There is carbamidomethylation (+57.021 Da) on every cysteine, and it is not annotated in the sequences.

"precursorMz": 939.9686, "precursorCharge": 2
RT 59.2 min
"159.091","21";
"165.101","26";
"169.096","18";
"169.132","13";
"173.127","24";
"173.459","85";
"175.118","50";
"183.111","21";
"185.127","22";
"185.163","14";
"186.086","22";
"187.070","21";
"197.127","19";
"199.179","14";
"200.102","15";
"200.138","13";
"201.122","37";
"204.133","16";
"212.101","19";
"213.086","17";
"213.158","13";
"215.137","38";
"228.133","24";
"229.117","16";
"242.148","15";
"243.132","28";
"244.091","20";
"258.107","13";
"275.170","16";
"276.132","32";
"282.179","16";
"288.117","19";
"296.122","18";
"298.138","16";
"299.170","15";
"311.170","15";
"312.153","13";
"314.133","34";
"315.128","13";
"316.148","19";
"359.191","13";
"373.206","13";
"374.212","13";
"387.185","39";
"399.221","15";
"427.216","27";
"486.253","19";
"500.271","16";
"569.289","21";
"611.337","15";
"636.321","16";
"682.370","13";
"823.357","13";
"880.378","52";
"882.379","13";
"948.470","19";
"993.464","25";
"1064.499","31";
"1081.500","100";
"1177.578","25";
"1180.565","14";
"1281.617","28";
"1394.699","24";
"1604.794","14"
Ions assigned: 823.357 -> y9, 880.378 -> y10 +G, 993.464 -> y11 +L, 1064.499 -> y12 +A, 1177.578 -> y13 +I, 276.132 -> b2 +FQ, 200.138 -> y2-18, 201.122 -> y2-17, 387.185 -> y4-17
Hits:
- FQPDTIIALGGGSSMDAAK - probable
Elemental formula: C81H131N21O28S
Calculated mass: 1877.9193 Da
Precursor mass error: +1.8 ppm
Intensity explained: 18%
Observed mass: 1877.923 Da
Residues whose order the peaks leave open: F1-Q2, P3-I6, G11-K19

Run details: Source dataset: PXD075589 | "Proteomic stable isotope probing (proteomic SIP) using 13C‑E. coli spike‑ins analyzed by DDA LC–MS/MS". Fecal and culture pellets lysed in SDS/DTT with sonication, TCA/acetone precipitation, urea resolubilisation, iodoacetamide alkylation, FASP trypsin digestion, desalting; spike-in mixes analysed by nanoLC-MS/MS (XSelect CSH C18) on Orbitrap Fusion in DDA mode. The sample: organism: mouse gut microbiome with Escherichia coli spike-in; material: feces peptides spiked with E. coli peptides; treatment: 13C-labeled E. coli peptide spike-in; dose: 50 atom% 13C. The peptides come from proteins digested with trypsin. Tandem mass spectra were obtained on Orbitrap Fusion by means of HCD fragmentation.